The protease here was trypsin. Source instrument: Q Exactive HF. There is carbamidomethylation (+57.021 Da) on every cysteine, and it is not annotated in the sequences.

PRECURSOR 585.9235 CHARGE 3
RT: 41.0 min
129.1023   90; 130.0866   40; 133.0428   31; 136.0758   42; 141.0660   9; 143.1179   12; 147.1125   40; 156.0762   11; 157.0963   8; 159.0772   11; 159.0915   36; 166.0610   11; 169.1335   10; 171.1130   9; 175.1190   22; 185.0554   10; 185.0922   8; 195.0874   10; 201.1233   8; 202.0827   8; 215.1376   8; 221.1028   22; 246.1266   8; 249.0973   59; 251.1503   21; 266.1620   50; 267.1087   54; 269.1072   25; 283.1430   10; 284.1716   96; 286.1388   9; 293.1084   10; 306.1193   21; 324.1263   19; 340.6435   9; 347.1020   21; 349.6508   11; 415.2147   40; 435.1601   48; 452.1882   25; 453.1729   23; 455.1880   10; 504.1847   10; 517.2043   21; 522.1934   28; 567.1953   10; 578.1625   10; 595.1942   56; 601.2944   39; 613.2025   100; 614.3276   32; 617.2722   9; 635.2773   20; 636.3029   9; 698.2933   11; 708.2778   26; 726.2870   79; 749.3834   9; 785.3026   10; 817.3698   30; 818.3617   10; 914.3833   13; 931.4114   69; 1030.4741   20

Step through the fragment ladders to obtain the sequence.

A neutral mass of 1754.749 Da follows from the precursor at m/z 585.9235 with charge 3+.

y series, read from the C-terminus, beginning at water plus a proton (19.018):
y1 147.1125: +128.0947 = K
y2 284.1716: +137.0591 = H
y3 415.2147: +131.0431 = M
y4 601.2944: +186.0797 = W
y6 817.3698: +216.0754 = a gap that fits D + T, or E + S (order open)
y7 931.4114: +114.0416 = N
y8 1030.4741: +99.0627 = V
Gap between the last y ion and the whole peptide (MH+): 725.28 = an unresolved gap

b series from the N-terminal end, starting value H+ (1.007):
b2 267.1087: +266.1014 = a gap that fits E + H (order open)
b3 324.1263: +57.0176 = G
b4 453.1729: +129.0466 = E
b5 613.2025: +160.0296 = C(+57.02)
b6 726.2870: +113.0845 = L/I

Sequence with mass gaps: <266.1014>GECLVN<216.0754>WMHK. Any L could be I.

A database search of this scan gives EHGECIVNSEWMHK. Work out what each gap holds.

266.1014 Da is EH, whose residues add up to 266.102.
216.0754 Da is SE, whose residues add up to 216.075.
Whole peptide: calculated 1754.750 Da, measured 1754.749.

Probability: 0.99
Assigned peaks: 129.1023 [y_1-H2O], 130.0866 [y_1-NH3], 133.0428 [imm(C(cam))], 147.1125 [y_1], 159.0915 [imm(W)], 195.0874 [HG internal], 202.0827 [NS internal], 249.0973 [b_2-H2O], 266.1620 [y_2-H2O], 267.1087 [b_2], 269.1072 [MH internal], 284.1716 [y_2], 306.1193 [b_3-H2O], 324.1263 [b_3], 347.1020 [GEC internal], 415.2147 [y_3], 435.1601 [b_4-H2O], 453.1729 [b_4], 455.1880 [WMH internal], 517.2043 [NSEW internal], 595.1942 [b_5-H2O], 601.2944 [y_4], 613.2025 [b_5], 698.2933 [a_6], 708.2778 [b_6-H2O], 726.2870 [b_6], 817.3698 [y_6], 914.3833 [y_7-NH3], 931.4114 [y_7], 1030.4741 [y_8]